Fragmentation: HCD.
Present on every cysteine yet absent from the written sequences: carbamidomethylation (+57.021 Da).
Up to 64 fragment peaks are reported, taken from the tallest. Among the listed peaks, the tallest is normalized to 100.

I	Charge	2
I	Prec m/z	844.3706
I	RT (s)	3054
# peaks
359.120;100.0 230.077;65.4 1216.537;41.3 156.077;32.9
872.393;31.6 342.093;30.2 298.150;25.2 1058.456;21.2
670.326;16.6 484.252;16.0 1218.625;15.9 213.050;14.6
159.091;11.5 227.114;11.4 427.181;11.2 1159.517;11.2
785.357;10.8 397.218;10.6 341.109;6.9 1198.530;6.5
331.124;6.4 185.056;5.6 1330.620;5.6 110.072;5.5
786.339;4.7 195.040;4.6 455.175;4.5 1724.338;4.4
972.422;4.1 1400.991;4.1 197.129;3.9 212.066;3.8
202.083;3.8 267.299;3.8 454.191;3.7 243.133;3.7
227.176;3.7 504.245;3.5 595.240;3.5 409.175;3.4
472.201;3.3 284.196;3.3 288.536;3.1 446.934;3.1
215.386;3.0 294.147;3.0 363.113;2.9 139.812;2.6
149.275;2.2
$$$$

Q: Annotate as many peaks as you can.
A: 110.072 imm(H), 156.077 y1, 159.091 imm(W), 202.083 a2, 212.066 b2-H2O, 213.050 b2-NH3, 227.114 y2, 230.077 b2, 243.133 internal EI, 298.150 y3, 331.124 a3, 341.109 b3-H2O, 342.093 b3-NH3, 359.120 b3, 397.218 y4, 454.191 b4-H2O, 455.175 b4-NH3, 472.201 b4, 484.252 y5, 670.326 y6, 785.357 y7, 872.393 y8, 1159.517 y10, 1198.530 y11-H2O, 1216.537 y11

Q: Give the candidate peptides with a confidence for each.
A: DNEIGTWSDWSVAAH
P(correct): 99%

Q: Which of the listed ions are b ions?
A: b2, b3 and b4.

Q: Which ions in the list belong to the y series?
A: y1, y2, y3, y4, y5, y6, y7, y8, y10 and y11.